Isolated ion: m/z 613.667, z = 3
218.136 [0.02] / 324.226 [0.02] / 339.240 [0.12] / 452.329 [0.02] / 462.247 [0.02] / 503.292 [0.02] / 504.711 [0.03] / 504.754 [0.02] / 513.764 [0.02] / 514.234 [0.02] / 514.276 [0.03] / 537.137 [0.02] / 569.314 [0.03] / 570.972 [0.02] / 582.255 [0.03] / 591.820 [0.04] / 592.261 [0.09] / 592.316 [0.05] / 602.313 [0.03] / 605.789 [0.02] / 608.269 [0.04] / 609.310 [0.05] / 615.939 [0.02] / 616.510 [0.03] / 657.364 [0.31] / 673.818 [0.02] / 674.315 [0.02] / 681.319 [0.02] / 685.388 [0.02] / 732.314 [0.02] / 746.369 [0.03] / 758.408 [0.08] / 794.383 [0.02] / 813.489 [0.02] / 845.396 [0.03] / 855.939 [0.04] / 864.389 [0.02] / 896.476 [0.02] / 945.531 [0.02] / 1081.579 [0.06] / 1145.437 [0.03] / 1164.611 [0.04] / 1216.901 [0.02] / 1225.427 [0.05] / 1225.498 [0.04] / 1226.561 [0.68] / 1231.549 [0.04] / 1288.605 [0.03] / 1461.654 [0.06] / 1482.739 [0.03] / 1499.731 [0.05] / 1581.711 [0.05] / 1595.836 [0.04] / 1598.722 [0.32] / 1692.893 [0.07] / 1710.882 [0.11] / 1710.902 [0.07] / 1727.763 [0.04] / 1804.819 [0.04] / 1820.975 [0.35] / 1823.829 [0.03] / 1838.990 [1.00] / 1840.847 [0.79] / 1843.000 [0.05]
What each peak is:
503.292  y4
657.364  y6 +PG
758.408  y7 +T
513.764  y9++ +MH
1288.605  y11 +FD
1710.902  y15
855.939  y15++
570.972  y15+++
339.240  b3 +KPI
452.329  b4 +I
813.489  b7 +VFD
1081.579  b9 +MH
591.820  b10++ +T
504.754  y9-H2O++
1482.739  y13-H2O
1595.836  y14-H2O
1692.893  y15-H2O
1164.611  b10-H2O
1838.990  precursor
592.316  b10++ 13C
Suggested sequence: KPIIVFDMHTPGNITR
How sure: almost certain
Matched intensity: 37%; Backbone bonds with an ion: 8 of 15; From protein: Uridylate kinase (pyrH, B2UKM0); Residues: 214-229; Neutral mass: 1837.979 Da; Residues the ladder does not order: P2-I3, F6-D7, M8-H9, P11-G12, N13-R16
Probable co-eluting peptide: LEHDSVWNNHFTWR (3+), giving y3 462.247, y4 609.310, b6 681.319, y5 746.369, y11 1461.654, y12 1598.722, y13 1727.763

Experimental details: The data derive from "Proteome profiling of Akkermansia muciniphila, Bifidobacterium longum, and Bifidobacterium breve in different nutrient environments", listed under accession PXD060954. Sample origin: Akkermansia muciniphila ATCC BAA-835. The proteins underwent trypsin digestion. The instrument was timsTOF Pro.